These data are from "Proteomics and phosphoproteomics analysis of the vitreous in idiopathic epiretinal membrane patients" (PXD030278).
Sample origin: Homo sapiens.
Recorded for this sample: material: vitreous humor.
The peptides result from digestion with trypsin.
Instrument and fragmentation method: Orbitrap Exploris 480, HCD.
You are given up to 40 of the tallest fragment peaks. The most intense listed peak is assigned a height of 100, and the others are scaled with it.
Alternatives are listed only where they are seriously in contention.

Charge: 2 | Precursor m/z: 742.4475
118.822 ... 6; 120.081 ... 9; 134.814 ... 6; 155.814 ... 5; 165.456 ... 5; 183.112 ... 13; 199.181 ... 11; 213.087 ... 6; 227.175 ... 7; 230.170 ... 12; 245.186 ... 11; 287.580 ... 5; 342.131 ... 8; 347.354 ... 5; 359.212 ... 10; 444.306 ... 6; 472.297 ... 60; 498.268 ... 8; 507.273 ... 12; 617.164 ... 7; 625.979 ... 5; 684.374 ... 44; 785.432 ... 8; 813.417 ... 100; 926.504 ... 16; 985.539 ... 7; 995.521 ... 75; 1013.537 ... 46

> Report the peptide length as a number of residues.
11 amino acid residues.

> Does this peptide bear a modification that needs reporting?
Yes (a TMT 6/10/11-plex tag on the N-terminus).

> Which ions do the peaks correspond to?
245.186  y2 +LL
359.212  b1 +(+229.16)-E
472.297  b2 +I
684.374  b4 +PD
813.417  b5 +E
926.504  b6 +I
1013.537  b7 +S
227.175  y2-18
995.521  b7-18
444.306  a2
985.539  a7
213.087  internal PD
342.131  internal PDE
230.170  cleaved tag

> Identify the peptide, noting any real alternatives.
(+229.16)-EIPDEISILLL (confidence 0.99)

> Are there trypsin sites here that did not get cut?
Count: 0.

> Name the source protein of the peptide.
Pigment epithelium-derived factor (SERPINF1, P36955), residues 198 to 208.